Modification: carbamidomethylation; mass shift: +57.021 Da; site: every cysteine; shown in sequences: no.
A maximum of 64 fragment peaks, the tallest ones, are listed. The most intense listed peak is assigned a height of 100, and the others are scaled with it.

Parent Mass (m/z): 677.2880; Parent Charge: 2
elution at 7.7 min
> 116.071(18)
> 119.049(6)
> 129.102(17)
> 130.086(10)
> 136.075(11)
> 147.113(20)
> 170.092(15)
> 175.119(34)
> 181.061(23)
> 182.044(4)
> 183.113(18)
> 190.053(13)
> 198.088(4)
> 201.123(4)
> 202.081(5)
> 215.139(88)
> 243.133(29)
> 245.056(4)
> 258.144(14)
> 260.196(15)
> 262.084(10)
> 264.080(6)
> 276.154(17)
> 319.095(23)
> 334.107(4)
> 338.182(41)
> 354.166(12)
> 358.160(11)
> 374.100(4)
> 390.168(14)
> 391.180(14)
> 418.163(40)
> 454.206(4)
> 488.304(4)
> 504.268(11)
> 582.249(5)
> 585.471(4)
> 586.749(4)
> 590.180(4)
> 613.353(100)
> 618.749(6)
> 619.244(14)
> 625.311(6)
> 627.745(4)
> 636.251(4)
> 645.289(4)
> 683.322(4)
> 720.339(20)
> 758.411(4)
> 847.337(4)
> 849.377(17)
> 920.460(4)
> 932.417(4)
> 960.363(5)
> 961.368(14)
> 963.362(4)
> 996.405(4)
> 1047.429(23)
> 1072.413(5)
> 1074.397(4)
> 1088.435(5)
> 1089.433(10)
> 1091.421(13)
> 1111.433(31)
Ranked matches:
  VE(me)DM(ox)ESELDEK - 90%
Monoisotopic mass: 1352.5653 Da; Mass error: -2.9 ppm; Explained intensity: 37%; Species: Dictyostelium discoideum; Residues the ladder does not order: S6-E7
What each peak is: 129.102 y_1-H2O; 130.086 y_1-NH3; 147.113 y_1; 215.139 a_2; 243.133 b_2; 258.144 y_2-H2O; 276.154 y_2; 358.160 b_3; 391.180 y_3; 504.268 y_4; 618.749 y_10-H2O 2+; 619.244 y_10-NH3 2+; 627.745 y_10 2+; 645.289 precursor-CH4SO 2+; 720.339 y_6; 849.377 y_7; 932.417 y_8-CH4SO; 996.405 y_8; 1111.433 y_9

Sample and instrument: Organisms in this study: Dictyostelium discoideum and Salmonella enterica subsp. enterica serovar Typhimurium str. 14028S. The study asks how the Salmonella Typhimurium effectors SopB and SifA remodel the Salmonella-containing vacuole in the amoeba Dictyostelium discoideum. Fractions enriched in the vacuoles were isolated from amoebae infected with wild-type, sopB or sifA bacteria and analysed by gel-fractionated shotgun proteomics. Sample conditions: fraction: gel slice 1. Protease: trypsin. Acquisition details: instrument Q Exactive, fragmentation HCD.